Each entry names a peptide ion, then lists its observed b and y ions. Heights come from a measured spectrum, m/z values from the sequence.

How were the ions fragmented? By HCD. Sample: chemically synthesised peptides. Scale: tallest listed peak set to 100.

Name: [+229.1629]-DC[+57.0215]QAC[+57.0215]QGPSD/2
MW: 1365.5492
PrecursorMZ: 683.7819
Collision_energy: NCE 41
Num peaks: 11
134.045 2 y1
221.077 23 y2
318.130 61 y3
345.197 30 b1
375.151 17 y4
505.228 35 b2
633.286 100 b3
704.323 78 b4
864.354 36 b5
992.413 22 b6
1049.434 15 b7

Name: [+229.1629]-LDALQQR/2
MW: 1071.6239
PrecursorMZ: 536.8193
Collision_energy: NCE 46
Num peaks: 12
175.119 59 y1
303.178 9 y2
308.182 4 y5²⁺
343.254 14 b1
431.236 5 y3
458.281 100 b2
529.318 82 b3
544.320 5 y4
615.357 47 y5
642.402 27 b4
730.384 8 y6
770.461 6 b5

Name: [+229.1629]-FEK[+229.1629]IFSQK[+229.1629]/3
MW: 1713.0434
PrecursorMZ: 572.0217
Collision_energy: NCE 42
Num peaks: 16
376.276 100 y1
377.239 24 b1
432.273 35 b3²⁺
488.815 19 b4²⁺
504.334 26 y2
506.281 34 b2
562.349 19 b5²⁺
591.366 51 y3
604.892 16 y6²⁺
605.865 16 b6²⁺
669.413 18 y7²⁺
669.895 15 b7²⁺
738.435 54 y4
851.519 20 y5
863.539 8 b3
1210.724 4 b6

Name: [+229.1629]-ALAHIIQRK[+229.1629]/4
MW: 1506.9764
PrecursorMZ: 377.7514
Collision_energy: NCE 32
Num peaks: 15
301.207 28 b1
311.697 23 b4²⁺
330.721 4 y3²⁺
341.892 20 y6³⁺
365.571 2 y7³⁺
376.276 25 y1
378.243 8 b8³⁺
387.263 60 y4²⁺
414.291 50 b2
443.805 100 y5²⁺
485.328 86 b3
512.335 27 y6²⁺
547.853 6 y7²⁺
604.395 3 y8²⁺
622.387 12 b4

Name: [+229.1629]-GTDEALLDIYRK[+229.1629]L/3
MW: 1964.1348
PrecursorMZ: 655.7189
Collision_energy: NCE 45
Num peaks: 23
132.102 2 y1
287.192 20 b1
323.234 3 y3²⁺
388.239 14 b2
404.766 25 y4²⁺
461.308 49 y5²⁺
489.360 46 y2
503.266 100 b3
518.821 4 y6²⁺
631.905 2 y8²⁺
632.309 86 b4
645.461 3 y3
667.424 5 y9²⁺
703.346 91 b5
731.945 5 y10²⁺
808.524 6 y4
816.430 41 b6
921.608 11 y5
929.514 5 b7
1036.635 8 y6
1044.541 26 b8
1149.719 6 y7
1333.840 2 y9

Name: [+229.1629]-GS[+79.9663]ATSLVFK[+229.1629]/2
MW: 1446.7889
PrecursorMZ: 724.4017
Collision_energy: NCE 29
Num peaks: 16
287.192 40 b1
376.276 100 y1
454.190 72 b2
523.344 98 y2
525.227 11 b3
622.413 60 y3
626.275 12 b4
713.307 4 b5
735.497 30 y4
822.529 36 y5
826.391 6 b6
923.576 25 y6
925.459 23 b7
994.613 57 y7
1072.528 11 b8
1161.612 3 y8

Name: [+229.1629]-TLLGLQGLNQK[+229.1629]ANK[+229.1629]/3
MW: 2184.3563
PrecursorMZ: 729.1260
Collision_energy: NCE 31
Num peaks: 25
331.218 62 b1
376.276 34 y1
444.302 66 b2
459.810 26 y4²⁺
490.319 32 y2
523.840 35 y5²⁺
557.386 75 b3
561.356 54 y3
580.861 51 y6²⁺
614.407 29 b4
637.403 13 y7²⁺
665.914 63 y8²⁺
786.485 21 y10²⁺
813.011 37 b11²⁺
814.996 100 y11²⁺
848.530 23 b12²⁺
855.550 22 b6
871.538 63 y12²⁺
905.551 20 b13²⁺
912.572 15 b7
918.614 12 y4
928.080 50 y13²⁺
1025.656 10 b8
1046.672 6 y5
1160.715 11 y6